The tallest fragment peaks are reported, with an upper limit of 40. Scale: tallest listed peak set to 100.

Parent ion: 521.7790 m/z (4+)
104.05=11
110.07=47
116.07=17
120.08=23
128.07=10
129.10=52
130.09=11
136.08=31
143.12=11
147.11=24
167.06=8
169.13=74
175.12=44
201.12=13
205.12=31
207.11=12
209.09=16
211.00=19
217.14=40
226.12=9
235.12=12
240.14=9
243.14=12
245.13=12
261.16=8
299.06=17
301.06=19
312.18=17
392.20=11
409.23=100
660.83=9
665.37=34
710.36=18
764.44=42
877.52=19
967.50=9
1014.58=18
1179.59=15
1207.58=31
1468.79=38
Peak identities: 175.12 is y1 +R | 312.18 is y2 +H | 409.23 is y3 +P | 205.12 is y3++ | 665.37 is y5 +E[Methyl]L | 764.44 is y6 +V | 877.52 is y7 +I | 1014.58 is y8 +H | 1468.79 is y12 | 245.13 is b2 +LM | 1207.58 is b10 | 660.83 is b11++ +I | 710.36 is b12++ +V | 392.20 is y3-NH3 | 217.14 is a2 | 1179.59 is a10 | 243.14 is internal NK | 104.05 is imm(M) | 110.07 is imm(H)
Candidate sequences: {"LMNKEPVEEHIVE[Methyl]LPHR": "strong"}
PTMs: methylation on E13 | Molecular formula: C92H150N26O27S | Calculated mass: 2083.0884 Da | Precursor error: -0.7 ppm | Backbone bonds with an ion: 9 of 16 | Protein's organism: Bacillus subtilis | Neutral mass: 2083.087 Da | Residues whose order the peaks leave open: L1-M2, N3-E5, P6-E9, E13-L14

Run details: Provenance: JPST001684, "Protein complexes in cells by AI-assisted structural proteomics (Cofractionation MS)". Origin (species): Bacillus subtilis subsp. subtilis str. 168. The study maps protein–protein interactions in Bacillus subtilis by combining in-cell crosslinking MS, co-fractionation MS and AlphaFold-Multimer structure prediction. In this co-fractionation dataset, lysates of cells crosslinked in vivo with DSSO and of untreated cells (three replicates each) were separated by size exclusion chromatography and fractions analysed by label-free LC-MS/MS to compare co-elution profiles. Recorded for this sample: strain: 168. The protease used was trypsin. Instrument of acquisition: Q Exactive.